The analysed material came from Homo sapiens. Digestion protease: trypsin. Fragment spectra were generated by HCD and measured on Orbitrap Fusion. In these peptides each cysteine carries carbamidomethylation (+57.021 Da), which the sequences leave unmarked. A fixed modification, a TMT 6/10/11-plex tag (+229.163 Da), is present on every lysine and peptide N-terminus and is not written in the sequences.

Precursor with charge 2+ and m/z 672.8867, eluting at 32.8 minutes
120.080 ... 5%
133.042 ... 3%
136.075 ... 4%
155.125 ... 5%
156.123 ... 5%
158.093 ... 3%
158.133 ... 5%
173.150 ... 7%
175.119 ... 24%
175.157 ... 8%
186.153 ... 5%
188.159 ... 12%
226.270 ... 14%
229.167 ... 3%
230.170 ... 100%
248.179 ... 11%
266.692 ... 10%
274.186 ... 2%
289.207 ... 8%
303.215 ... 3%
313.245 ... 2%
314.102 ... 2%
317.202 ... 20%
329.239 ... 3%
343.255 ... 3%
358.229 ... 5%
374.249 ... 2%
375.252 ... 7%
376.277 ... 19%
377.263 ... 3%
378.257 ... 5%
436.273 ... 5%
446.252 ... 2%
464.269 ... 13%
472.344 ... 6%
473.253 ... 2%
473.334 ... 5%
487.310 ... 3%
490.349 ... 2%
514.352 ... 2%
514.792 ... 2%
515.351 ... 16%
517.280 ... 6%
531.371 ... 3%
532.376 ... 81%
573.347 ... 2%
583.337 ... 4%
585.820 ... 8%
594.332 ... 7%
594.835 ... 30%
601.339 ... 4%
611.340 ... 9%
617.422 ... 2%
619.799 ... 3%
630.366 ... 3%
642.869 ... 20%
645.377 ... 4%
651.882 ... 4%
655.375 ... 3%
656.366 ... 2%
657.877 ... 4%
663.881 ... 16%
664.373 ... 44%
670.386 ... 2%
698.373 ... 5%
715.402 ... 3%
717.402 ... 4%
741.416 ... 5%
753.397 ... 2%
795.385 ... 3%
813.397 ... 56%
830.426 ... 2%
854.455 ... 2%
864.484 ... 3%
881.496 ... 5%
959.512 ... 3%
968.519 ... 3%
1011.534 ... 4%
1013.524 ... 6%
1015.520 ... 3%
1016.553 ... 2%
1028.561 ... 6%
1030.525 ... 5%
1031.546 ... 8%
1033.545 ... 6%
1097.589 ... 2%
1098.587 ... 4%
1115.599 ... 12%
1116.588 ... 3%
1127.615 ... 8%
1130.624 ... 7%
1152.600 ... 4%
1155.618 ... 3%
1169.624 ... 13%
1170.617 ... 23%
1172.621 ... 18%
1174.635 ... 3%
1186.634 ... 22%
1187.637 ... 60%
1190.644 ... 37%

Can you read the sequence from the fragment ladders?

Given a precursor m/z of 672.8867 and a charge of 2+, the neutral mass equals 1343.759 Da.

y ions in order from the C-terminus, measured from water plus a proton (19.018):
y1 175.119: +156.101 = R
y2 532.376: +357.257 = K(+229.16)
y? 881.496: +349.120 = a stretch that the mass alone does not identify
y? 1028.561: +147.065 = F
From the final y ion to the whole peptide (MH+): 316.21 = S with the terminal +229.16

With a proton (1.007) as the starting point, the b ladder from the N-terminus reads:
b1 317.202: +316.195 = S with the terminal +229.16
b2 464.269: +147.067 = F
b3 611.340: +147.071 = F
b4 698.373: +87.033 = S
b5 813.397: +115.024 = D
From the last b ion to the whole peptide (MH+, less water): 513.36 = a gap that could be K(+229.16) + R

SFFSDKR matches; calculated mass 1343.760 Da.

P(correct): 0.98
Matched peaks: 175.119 = y1; 532.376 = y2; 881.496 = y5; 1028.561 = y6; 514.792 = y6 2+; 317.202 = b1; 464.269 = b2; 611.340 = b3; 698.373 = b4; 813.397 = b5; 585.820 = b6 2+; 158.093 = y1-NH3; 515.351 = y2-NH3; 630.366 = y3-NH3; 717.402 = y4-NH3; 864.484 = y5-NH3; 1011.534 = y6-NH3; 446.252 = b2-H2O; 795.385 = b5-H2O; 289.207 = a1; 436.273 = a2; 583.337 = a3; 663.881 = prec-H2O 2+; 664.373 = prec-NH3 2+; 120.080 = immonium F; 230.170 = intact tag